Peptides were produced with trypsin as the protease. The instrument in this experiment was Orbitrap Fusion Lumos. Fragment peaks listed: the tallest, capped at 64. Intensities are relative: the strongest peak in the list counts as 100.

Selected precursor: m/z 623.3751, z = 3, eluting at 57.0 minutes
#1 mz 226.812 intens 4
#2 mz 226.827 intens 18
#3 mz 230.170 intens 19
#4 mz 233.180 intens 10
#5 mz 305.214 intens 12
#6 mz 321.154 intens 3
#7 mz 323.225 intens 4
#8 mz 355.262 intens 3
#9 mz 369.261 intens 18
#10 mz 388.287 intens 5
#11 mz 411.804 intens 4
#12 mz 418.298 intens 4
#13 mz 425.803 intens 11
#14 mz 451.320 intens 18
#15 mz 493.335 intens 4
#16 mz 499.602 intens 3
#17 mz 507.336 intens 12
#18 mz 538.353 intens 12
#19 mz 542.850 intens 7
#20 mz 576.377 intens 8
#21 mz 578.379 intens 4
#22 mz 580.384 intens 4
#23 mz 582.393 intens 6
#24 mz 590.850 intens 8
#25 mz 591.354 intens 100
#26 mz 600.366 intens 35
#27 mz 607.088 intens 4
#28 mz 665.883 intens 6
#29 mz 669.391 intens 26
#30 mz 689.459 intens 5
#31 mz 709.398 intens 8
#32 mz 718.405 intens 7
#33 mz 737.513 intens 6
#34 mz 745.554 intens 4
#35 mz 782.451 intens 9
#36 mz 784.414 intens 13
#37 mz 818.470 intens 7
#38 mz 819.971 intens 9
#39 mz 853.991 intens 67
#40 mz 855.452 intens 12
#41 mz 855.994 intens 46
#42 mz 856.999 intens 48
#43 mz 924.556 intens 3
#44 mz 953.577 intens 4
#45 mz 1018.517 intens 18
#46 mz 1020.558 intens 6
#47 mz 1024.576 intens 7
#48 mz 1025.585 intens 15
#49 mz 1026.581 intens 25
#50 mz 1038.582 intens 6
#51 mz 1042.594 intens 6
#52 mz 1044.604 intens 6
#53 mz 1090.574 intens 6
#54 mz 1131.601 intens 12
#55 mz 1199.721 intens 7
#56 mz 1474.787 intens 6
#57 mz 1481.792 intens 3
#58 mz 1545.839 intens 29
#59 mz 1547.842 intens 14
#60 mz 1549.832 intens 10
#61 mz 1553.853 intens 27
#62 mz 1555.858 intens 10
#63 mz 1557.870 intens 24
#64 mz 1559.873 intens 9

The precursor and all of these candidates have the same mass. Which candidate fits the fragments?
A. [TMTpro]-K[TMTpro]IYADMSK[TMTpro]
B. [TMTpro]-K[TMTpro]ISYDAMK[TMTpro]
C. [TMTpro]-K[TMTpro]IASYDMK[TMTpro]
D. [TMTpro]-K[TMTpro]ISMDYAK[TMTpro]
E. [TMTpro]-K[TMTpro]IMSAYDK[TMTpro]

Option: A; peptide: [TMTpro]-K[TMTpro]IYADMSK[TMTpro].

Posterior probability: 99%
Annotated peaks: 305.21 = whole tag; 369.26 = b1++; 425.80 = b2++; 451.32 = y1; 507.34 = b3++; 538.35 = y2; 542.85 = b4++; 591.35 = b5-H2O++; 600.37 = b5++; 665.88 = b6++; 669.39 = y3; 709.40 = b7++; 737.51 = b1; 784.41 = y4; 855.45 = y5; 1018.52 = y6; 1131.60 = y7; 1199.72 = b5